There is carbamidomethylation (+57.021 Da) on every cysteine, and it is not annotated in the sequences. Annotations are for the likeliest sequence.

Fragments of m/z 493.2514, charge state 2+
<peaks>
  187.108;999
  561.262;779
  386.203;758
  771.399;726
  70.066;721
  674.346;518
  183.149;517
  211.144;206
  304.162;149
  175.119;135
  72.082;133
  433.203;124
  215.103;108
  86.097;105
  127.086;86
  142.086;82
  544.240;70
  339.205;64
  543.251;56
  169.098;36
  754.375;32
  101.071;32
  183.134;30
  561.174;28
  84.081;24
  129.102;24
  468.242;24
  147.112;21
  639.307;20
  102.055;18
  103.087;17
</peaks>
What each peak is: a2 at 187.108, y4 at 561.262, y6^2 at 386.203, y6 at 771.399, imm(P) at 70.066, y5 at 674.346, internal PL-CO at 183.149, internal PL at 211.144, y2 at 304.162, y1 at 175.119, imm(V) at 72.082, y3 at 433.203, b2 at 215.103, imm(L/I) at 86.097, y4-NH3 at 544.240, internal PLQ at 339.205, y4-H2O at 543.251, y6-NH3 at 754.375, imm(Q) at 101.071, internal PLQE at 468.242, imm(E) at 102.055
Ranking: {"DVPLQEER": 0.99}
PTMs: none
Precursor mass error: +0.6 ppm
Protein's organism: Chlamydomonas reinhardtii
Order not fixed by the main ion series: D1-V2

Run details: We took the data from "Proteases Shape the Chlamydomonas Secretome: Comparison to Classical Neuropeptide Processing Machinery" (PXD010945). The sample analysed here came from Chlamydomonas reinhardtii. Sample conditions: material: soluble secretome of mating gametes; extract: SDS-PAGE gel slice, tryptic digest. The peptides result from digestion with trypsin. Which instrument? Orbitrap Fusion.